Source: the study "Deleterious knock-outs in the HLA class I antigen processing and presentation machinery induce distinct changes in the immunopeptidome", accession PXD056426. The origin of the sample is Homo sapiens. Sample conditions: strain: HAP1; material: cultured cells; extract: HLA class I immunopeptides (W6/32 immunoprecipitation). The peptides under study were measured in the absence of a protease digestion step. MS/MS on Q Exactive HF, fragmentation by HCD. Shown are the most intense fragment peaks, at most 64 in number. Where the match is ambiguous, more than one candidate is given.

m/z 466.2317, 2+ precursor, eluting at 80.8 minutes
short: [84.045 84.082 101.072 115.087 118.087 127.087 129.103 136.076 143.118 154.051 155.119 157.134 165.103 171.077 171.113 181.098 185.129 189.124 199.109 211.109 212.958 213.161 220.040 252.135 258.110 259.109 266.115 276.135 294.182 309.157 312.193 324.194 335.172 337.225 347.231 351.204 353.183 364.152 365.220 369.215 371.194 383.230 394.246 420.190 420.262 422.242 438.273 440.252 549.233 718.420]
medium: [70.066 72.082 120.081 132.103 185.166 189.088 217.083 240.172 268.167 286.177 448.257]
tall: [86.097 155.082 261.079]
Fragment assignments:
- Imm-P, 70.066
- Imm-E-H2O, 84.045
- Imm-L/I, 86.097
- Imm-Q, 101.072
- Imm-F, 120.081
- y1+, 132.103
- y2-H2O+, 171.113
- a2+, 189.088
- y2+, 189.124
- b2+, 217.083
- internal GPP, 252.135
- y3-H2O+, 268.167
- y3+, 286.177
- internal GPPG, 309.157
- b3+, 364.152
- y4-H2O+, 365.220
- y4+, 383.230
- y5+, 440.252
- b5+, 549.233
Proposed peptides: {"SEFQGPPGL": "very strong, 99%"}
PTMs: none | Calculated mass: 930.4447 Da | Mass error: +4.5 ppm | From protein: Serine/threonine-protein kinase LMTK1 (AATK, Q6ZMQ8) | Residues: 1115-1123 | Protein's organism: Homo sapiens | Precursor neutral mass: 930.449 Da